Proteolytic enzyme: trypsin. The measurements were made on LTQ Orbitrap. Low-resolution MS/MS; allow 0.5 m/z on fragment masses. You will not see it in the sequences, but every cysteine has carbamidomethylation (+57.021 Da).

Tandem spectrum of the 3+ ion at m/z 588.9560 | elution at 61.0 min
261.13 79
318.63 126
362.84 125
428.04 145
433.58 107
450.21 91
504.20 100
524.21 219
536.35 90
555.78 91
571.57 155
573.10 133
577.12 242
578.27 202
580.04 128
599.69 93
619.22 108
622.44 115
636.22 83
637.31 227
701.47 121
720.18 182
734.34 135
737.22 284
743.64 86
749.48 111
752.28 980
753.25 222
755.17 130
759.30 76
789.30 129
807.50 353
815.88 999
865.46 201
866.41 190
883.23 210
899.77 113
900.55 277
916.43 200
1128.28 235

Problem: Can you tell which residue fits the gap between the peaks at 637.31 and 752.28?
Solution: The spacing comes out at 114.97. That corresponds to aspartate (D), residue mass 115.03.

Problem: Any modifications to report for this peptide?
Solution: Yes, it is modified: a heavy SILAC label on K1 and a heavy SILAC label on K14.

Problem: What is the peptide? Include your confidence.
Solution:
* K[Label:13C(6)]DDEENYLDLFSHK[Label:13C(6)] (99%)

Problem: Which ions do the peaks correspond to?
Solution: 433.58 y7²⁺, 524.21 y4, 555.78 b9-H2O²⁺, 636.22 y10²⁺, 637.31 y5, 720.18 b6-NH3, 734.34 y6-H2O, 737.22 b6, 752.28 y6, 753.25 y6+i, 815.88 y13²⁺, 865.46 y7, 883.23 b7-NH3, 1128.28 b9

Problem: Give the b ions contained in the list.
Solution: b6 and b9.

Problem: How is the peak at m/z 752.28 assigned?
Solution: Peak at m/z 752.28, assigned y6: the last 6 residues (DLFSHK), charge 1+.